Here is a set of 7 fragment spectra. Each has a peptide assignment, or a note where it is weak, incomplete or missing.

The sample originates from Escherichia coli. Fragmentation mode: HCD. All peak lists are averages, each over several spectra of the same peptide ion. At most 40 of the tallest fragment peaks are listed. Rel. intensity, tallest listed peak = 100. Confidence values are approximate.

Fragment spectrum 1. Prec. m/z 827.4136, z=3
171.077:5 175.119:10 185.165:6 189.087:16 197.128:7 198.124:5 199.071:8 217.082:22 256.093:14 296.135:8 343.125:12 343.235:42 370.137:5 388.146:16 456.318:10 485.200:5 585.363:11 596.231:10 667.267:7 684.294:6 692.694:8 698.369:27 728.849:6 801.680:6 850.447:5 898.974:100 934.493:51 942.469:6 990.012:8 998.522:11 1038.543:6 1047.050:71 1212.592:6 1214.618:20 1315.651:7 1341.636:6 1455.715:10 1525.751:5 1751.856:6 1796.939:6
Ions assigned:
* 343.235 = y3 +PVK
* 456.318 = y4 +L
* 585.363 = y5 +E
* 1315.651 = y12
* 850.447 = y16++
* 1796.939 = y17 +P
* 898.974 = y17++
* 934.493 = y18++ +A
* 998.522 = y19++ +Q
* 1047.050 = y20++ +P
* 217.082 = b2 +N(deam)T
* 388.146 = b4 +GN
* 485.200 = b5 +P
* 684.294 = b7 +QA
* 990.012 = y19-NH3++
* 1038.543 = y20-NH3++
* 199.071 = b2-H2O
* 256.093 = b3-H2O
* 370.137 = b4-H2O
* 596.231 = b6-NH3
* 667.267 = b7-NH3
* 189.087 = a2
* 197.128 = PV internal
Proposed sequence: N(deam)TGNPQAPGTLIGASRDEDELPVK
Certainty: 0.90
Modified residues: deamidation on N1
Calculated mass: 2479.2191 Da
Protein's organism: Escherichia coli
Stretches of unproven order: N1-T2, G3-N4, G9-I12, G13-D19, P22-K24

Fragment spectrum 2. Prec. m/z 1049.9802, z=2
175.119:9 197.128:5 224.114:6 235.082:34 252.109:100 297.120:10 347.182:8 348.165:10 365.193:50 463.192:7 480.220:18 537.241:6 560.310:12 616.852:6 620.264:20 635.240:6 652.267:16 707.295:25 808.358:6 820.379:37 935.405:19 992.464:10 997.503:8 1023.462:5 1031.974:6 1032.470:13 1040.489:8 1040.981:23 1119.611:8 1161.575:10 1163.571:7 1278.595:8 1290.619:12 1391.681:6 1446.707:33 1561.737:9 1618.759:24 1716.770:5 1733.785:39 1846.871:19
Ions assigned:
* 175.119 = y1 +R
* 620.264 = y5
* 707.295 = y6 +S
* 820.379 = y7 +I
* 935.405 = y8 +D
* 1161.575 = y10 +II
* 1290.619 = y11 +E
* 1446.707 = y13 +GV
* 1561.737 = y14 +N(deam)
* 1618.759 = y15 +G
* 1733.785 = y16 +N(deam)
* 1846.871 = y17 +L
* 992.464 = y18++ +H
* 1716.770 = y16-NH3
* 235.082 = b2-H2O
* 348.165 = b3-H2O
* 463.192 = b4-H2O
* 635.240 = b6-H2O
* 1040.981 = precursor-H2O++
Proposed sequence: N(deam)HLN(deam)GN(deam)GVEIIDISPMGC(cam)R
Certainty: 0.99
Modified residues: deamidation on N1, deamidation on N4, deamidation on N6 and carbamidomethylation on C18
Calculated mass: 2097.9459 Da
Protein's organism: Escherichia coli
Stretches of unproven order: G7-V8, P15-C18

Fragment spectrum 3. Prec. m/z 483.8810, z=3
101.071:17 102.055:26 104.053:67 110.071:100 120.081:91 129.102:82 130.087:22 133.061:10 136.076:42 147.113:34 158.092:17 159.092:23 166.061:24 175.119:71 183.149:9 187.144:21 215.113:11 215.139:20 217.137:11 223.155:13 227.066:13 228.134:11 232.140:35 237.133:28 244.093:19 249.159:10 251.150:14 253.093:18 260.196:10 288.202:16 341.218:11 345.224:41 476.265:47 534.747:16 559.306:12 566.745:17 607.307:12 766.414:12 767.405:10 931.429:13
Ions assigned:
* 175.119 = y1 +R
* 232.140 = y2 +G
* 345.224 = y3 +I
* 476.265 = y4 +M
* 566.745 = y9++
* 158.092 = y1-NH3
* 215.113 = y2-NH3
* 559.306 = y5-CH4SO
* 931.429 = y8-CH4SO
* 534.747 = y9-CH4SO++
* 101.071 = immonium Q
* 102.055 = immonium E
* 104.053 = immonium M
* 110.071 = immonium H
Proposed sequence: MSVHDQEM(ox)MIGR
Certainty: 0.65
Runners-up: M(ox)SVHDQEMMIGR (0.25)
The doubt is over which residue is modified.

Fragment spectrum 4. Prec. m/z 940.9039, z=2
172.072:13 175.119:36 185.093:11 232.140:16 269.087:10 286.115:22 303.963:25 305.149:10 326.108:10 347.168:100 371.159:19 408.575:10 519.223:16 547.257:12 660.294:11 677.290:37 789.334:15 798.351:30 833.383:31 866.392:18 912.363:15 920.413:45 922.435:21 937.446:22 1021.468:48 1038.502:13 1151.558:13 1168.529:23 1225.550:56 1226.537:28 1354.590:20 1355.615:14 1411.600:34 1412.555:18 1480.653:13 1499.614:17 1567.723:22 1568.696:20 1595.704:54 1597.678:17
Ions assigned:
* 347.168 = y3 +GRD
* 677.290 = y6 +TNN(deam)
* 833.383 = y8 +GV
* 920.413 = y9 +S
* 1021.468 = y10 +T
* 1168.529 = y11 +F
* 1225.550 = y12 +G
* 1354.590 = y13 +E
* 1411.600 = y14 +G
* 1595.704 = y16 +PS
* 798.351 = y16++
* 172.072 = b2 +NG
* 286.115 = b3 +N
* 1480.653 = y15-H2O
* 269.087 = b3-NH3
* 185.093 = PS internal
* 371.159 = PSGE internal
* 1226.537 = y12 isotope
* 1355.615 = y13 isotope
Proposed sequence: NGNPSGEGFTSGVTNN(deam)GRD
Certainty: 0.98
Modified residues: deamidation on N16
Calculated mass: 1879.7933 Da
Protein's organism: Escherichia coli
Stretches of unproven order: N1-G2, P4-S5, G12-V13, T14-N16, G17-D19

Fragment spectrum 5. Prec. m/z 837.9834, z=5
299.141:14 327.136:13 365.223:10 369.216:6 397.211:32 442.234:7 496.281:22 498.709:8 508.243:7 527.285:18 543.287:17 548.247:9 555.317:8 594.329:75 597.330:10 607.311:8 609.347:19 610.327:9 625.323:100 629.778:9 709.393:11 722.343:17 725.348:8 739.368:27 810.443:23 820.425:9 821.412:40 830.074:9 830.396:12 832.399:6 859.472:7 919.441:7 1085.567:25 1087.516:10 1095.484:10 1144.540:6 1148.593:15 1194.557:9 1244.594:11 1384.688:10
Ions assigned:
* 859.472 = y8
* 1085.567 = y10 +PE
* 543.287 = y10++
* 1384.688 = y13 +PAM
* 1194.557 = y21++
* 830.396 = y22+++ +T
* 498.709 = b8++
* 1095.484 = b9 +V
* 548.247 = b9++
* 629.778 = b10++ +Y
Proposed sequence: M(ox)YGEKQENVYYYITTLNEN(deam)YHMPAMPEGAEEGIRK
Certainty: 0.45
Runners-up: M(ox)YGEKQENVYYYITTLN(deam)ENYHMPAMPEGAEEGIRK (0.40)
The doubt is over which residue is modified.
Protein's organism: Escherichia coli

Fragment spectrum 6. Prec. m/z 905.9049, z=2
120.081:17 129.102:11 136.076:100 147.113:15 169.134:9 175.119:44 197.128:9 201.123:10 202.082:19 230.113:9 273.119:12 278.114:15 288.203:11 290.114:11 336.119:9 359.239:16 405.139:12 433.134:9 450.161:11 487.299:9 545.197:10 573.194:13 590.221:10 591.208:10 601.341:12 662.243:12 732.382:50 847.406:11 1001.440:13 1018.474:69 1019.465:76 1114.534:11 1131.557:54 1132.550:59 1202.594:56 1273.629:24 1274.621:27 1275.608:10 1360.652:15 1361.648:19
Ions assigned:
* 175.119 = y1 +R
* 288.203 = y2 +L
* 359.239 = y3 +A
* 487.299 = y4 +Q
* 601.341 = y5 +N
* 732.382 = y6 +M
* 847.406 = y7 +D
* 1018.474 = y9 +NG
* 1131.557 = y10 +L
* 1202.594 = y11 +A
* 1273.629 = y12 +A
* 1360.652 = y13 +S
* 336.119 = b3 +N(deam)GY
* 1001.440 = y9-NH3
* 1114.534 = y10-NH3
* 433.134 = b4-H2O
* 591.208 = b6-H2O
* 662.243 = b7-H2O
* 230.113 = SAA internal
* 136.076 = immonium Y
* 1019.465 = y9 isotope
* 1132.550 = y10 isotope
* 1274.621 = y12 isotope
* 1275.608 = y12 2nd isotope
* 1361.648 = y13 isotope
Proposed sequence: N(deam)GYN(deam)SAALNGDMNQALR
Certainty: 0.98
Modified residues: deamidation on N1 and deamidation on N4
Calculated mass: 1809.7952 Da
Protein's organism: Escherichia coli
Stretches of unproven order: N1-Y3, N9-G10

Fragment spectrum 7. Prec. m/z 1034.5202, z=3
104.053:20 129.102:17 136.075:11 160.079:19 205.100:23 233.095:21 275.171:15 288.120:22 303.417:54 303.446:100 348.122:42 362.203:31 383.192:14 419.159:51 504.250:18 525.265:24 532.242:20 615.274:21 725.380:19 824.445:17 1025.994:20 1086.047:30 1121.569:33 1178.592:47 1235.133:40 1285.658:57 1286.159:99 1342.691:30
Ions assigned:
* 275.171 = y3 +AGK
* 362.203 = y4 +S
* 525.265 = y5 +Y
* 725.380 = y7 +SL
* 824.445 = y8 +V
* 1086.047 = y20++
* 1121.569 = y21++ +A
* 1178.592 = y22++ +N
* 1235.133 = y23++ +L
* 1285.658 = y24++ +T
* 233.095 = b2 +MT
* 348.122 = b3 +D
* 419.159 = b4 +A
* 532.242 = b5 +L
* 129.102 = y1-H2O
* 615.274 = b6-H2O
* 205.100 = a2
* 504.250 = a5
* 288.120 = TDA internal
* 104.053 = immonium M
* 136.075 = immonium Y
* 1286.159 = y24++ isotope
Proposed sequence: MTDALTLNAAVNNLLNKDYSDVSLYSAGK
Certainty: 0.90
Modified residues: none
Calculated mass: 3100.5387 Da
Stretches of unproven order: M1-T2, A10-D21, S23-L24, A27-K29